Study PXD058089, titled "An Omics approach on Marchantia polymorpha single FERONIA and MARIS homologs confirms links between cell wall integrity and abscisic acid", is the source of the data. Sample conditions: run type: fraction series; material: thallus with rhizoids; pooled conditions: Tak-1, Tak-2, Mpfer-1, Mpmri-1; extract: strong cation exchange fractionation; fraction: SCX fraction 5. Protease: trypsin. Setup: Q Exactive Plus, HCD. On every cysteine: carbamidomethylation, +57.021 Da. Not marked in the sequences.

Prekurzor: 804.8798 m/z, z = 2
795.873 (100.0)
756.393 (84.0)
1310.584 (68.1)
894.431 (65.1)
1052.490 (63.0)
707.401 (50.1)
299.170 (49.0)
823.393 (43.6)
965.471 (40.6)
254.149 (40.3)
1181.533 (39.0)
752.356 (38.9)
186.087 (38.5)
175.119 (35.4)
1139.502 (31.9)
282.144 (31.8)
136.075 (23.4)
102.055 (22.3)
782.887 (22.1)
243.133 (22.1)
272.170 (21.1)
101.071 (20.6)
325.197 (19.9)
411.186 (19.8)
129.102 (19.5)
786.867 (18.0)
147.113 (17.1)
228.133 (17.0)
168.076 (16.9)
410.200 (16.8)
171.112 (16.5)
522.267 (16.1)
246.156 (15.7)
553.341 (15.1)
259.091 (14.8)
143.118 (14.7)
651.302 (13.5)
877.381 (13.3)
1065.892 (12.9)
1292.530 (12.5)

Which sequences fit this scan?
1) QGIEESAAATEFEAR	99%

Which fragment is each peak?
101.07 a1 | 102.06 imm E | 143.12 GI-CO internal | 168.08 b2-H2O | 171.11 GI internal | 175.12 y1 | 186.09 b2 | 243.13 IE internal | 246.16 y2 | 259.09 EE internal | 282.14 b3-NH3 | 299.17 b3 | 410.20 b4-H2O | 411.19 b4-NH3 | 522.27 y4 | 651.30 y5 | 752.36 y6 | 795.87 prec-H2O 2+ | 823.39 y7 | 894.43 y8 | 965.47 y9 | 1052.49 y10 | 1181.53 y11 | 1310.58 y12

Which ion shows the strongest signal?
The annotation at m/z 795.873 is prec-H2O 2+, which stands for the whole peptide after loss of water.

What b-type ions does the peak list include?
b2 and b3.

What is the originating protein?
SAP domain-containing protein (AXG93_1487s1340, A0A176WN62), residues 229 to 243; it is shared, with other genes numbering 1.